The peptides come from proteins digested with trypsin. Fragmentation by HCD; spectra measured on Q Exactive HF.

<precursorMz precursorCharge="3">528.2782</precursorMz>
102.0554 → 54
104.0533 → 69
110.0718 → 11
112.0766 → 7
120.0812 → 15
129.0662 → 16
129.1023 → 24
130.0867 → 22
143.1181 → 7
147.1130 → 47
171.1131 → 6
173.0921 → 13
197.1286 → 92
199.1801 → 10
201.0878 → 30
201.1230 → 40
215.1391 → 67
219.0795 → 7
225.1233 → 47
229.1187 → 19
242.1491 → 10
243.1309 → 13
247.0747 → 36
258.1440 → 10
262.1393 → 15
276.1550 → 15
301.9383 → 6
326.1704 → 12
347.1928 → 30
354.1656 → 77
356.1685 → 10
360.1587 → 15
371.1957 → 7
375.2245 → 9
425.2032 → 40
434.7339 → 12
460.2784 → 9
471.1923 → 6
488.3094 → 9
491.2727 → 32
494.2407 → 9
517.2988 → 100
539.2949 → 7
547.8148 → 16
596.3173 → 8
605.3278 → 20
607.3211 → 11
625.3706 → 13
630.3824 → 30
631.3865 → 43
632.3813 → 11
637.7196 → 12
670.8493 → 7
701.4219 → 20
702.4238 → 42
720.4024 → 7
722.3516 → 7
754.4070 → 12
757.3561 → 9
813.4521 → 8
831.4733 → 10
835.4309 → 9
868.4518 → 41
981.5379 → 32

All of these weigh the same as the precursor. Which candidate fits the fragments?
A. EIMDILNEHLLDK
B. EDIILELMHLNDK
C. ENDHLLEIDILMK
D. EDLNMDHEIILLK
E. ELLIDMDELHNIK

A.

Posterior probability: 0.99
Marked peaks:
102.0554	a1
104.0533	imm M
110.0718	imm H
129.1023	y1-H2O
130.0867	y1-NH3
147.1130	y1
215.1391	a2
225.1233	b2-H2O
243.1309	b2
262.1393	y2
356.1685	b3-H2O
360.1587	IMD internal
375.2245	y3
434.7339	y7 2+
471.1923	b4-H2O
488.3094	y4
491.2727	y8 2+
547.8148	y9 2+
596.3173	y10-H2O 2+
605.3278	y10 2+
625.3706	y5
670.8493	y11 2+
754.4070	y6
868.4518	y7
981.5379	y8